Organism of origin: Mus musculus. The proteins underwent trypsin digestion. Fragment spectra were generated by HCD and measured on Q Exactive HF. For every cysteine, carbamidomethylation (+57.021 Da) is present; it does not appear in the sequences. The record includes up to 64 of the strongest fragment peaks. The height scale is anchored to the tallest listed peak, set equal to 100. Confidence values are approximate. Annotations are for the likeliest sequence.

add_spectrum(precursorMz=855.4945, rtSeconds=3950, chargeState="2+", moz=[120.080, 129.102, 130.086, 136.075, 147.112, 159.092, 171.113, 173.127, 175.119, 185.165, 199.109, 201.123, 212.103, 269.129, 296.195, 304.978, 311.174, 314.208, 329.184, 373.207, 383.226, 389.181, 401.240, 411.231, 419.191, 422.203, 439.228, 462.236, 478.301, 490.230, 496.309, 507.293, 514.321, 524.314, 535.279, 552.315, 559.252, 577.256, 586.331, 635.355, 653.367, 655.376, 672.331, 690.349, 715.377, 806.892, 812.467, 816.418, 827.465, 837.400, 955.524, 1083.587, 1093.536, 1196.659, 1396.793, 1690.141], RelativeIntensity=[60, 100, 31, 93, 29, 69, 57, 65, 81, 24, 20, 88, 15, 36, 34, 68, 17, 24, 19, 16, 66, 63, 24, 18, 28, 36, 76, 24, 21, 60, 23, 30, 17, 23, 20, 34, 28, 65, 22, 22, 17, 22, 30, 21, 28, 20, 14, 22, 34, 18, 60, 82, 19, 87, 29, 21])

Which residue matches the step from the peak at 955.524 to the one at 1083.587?
The match is glutamine (Q): gap 128.063, residue mass 128.059.

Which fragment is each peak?
147.112: y1
373.207: y3
586.331: y5
827.465: y7
955.524: y8
1083.587: y9
1196.659: y10
655.376: y11++
1396.793: y12
201.123: b2
314.208: b3
401.240: b4
514.321: b5
129.102: y1-H2O
130.086: y1-NH3
296.195: b3-H2O
383.226: b4-H2O
496.309: b5-H2O
173.127: a2

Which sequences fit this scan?
ISLSILQQQLGRPEK
Confidence: 99%
Alternatives: -

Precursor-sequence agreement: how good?
The error is -5.3 ppm relative to the theoretical m/z of 855.4991.

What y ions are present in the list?
y1, y3, y5, y7, y8, y9, y10, y11 and y12.